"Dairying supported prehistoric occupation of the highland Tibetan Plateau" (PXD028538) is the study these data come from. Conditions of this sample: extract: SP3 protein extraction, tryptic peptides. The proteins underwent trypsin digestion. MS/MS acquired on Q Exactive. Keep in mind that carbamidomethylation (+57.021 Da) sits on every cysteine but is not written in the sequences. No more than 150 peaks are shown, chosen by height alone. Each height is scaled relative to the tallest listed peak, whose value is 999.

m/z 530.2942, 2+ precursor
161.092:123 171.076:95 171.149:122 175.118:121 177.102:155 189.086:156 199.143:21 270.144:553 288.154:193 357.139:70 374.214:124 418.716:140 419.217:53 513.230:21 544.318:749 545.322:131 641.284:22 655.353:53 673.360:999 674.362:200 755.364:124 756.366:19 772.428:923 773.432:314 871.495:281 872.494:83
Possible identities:
- TSVVEGIAQR, probability 0.99
PTMs: none; Molecular formula: C44H78N14O16; Calculated mass: 1058.5720 Da; Mass error: +1.7 ppm; Explained intensity: 90%; Observed mass: 1058.574 Da
Annotation: 175.12: y1, 374.21: y3, 544.32: y5, 673.36: y6, 772.43: y7, 871.50: y8, 189.09: b2, 288.15: b3, 655.35: y6-H2O, 171.08: b2-H2O, 270.14: b3-H2O, 161.09: a2, 171.15: internal VV-CO, 199.14: internal VV, 545.32: y5 M+1, 674.36: y6 M+1, 773.43: y7 M+1, 872.49: y8 M+1